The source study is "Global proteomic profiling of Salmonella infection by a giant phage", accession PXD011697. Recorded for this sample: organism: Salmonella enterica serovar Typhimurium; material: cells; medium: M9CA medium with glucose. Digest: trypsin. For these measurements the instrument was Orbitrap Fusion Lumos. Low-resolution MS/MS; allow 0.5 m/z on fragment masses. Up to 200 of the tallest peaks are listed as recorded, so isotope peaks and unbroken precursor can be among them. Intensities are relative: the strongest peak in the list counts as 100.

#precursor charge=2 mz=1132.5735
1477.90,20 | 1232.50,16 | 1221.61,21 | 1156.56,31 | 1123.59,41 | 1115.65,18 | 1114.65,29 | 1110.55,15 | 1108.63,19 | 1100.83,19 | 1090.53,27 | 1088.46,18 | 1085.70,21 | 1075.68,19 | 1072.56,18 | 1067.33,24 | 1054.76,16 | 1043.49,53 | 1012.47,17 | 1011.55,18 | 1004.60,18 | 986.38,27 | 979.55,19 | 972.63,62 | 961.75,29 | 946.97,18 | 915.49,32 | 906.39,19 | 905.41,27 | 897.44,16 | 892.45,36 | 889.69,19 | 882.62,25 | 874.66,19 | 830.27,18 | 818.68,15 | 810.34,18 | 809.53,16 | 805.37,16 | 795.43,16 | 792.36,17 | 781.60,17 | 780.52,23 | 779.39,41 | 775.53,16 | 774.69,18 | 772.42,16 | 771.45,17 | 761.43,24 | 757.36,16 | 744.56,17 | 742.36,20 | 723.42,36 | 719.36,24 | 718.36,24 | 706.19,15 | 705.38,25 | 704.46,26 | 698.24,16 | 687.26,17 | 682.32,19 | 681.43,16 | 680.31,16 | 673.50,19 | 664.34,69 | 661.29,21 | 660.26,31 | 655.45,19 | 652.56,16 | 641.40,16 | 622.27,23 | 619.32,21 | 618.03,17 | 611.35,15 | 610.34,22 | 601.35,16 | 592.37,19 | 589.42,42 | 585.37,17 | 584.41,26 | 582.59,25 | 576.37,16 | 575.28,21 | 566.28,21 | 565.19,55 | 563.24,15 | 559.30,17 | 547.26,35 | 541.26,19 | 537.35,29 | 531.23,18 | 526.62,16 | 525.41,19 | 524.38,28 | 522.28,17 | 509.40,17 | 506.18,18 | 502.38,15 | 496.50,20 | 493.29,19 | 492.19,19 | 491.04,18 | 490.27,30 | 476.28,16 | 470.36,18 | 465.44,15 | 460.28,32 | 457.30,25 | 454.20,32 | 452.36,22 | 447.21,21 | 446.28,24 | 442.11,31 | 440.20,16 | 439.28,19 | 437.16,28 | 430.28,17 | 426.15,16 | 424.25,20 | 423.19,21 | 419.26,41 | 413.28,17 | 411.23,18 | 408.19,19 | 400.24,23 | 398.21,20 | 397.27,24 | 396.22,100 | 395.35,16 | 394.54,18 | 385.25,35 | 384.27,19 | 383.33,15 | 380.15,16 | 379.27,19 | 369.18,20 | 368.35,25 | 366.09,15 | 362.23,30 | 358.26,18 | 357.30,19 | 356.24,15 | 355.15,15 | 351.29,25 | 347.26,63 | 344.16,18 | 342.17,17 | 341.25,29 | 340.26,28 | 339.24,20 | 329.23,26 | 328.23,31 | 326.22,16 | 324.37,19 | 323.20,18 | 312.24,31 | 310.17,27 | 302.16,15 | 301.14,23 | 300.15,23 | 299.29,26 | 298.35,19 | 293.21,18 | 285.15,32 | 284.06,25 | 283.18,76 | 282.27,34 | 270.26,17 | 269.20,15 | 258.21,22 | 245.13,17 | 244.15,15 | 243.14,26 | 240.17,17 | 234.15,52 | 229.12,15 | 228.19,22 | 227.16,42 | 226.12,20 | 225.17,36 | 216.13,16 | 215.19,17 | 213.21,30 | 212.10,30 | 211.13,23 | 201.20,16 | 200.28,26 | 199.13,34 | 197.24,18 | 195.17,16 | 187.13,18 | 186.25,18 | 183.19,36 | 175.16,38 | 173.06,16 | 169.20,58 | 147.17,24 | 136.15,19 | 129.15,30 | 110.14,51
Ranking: {"(ac)-ISHGQVDLSELGPNADELLSK": "moderate, 80%", "something else": "very weak, 20%"}
Precursor neutral mass: 2263.132 Da
Assigned peaks:
110.14	imm. H
147.17	y1
215.19	a2
225.17	b2-H2O
234.15	y2
243.14	b2
347.26	y3
362.23	b3-H2O
380.15	b3
419.26	b4-H2O
437.16	b4
460.28	y4
547.26	b5-H2O
565.19	b5
566.28	b5 isotope
589.42	y5
664.34	b6
704.46	y6
757.36	y7-H2O
761.43	b7-H2O
779.39	b7
780.52	b7 isotope
892.45	b8
979.55	b9
1043.49	y10
1090.53	b10-H2O
1123.59	parent-H2O^2
1156.56	y11
1221.61	b11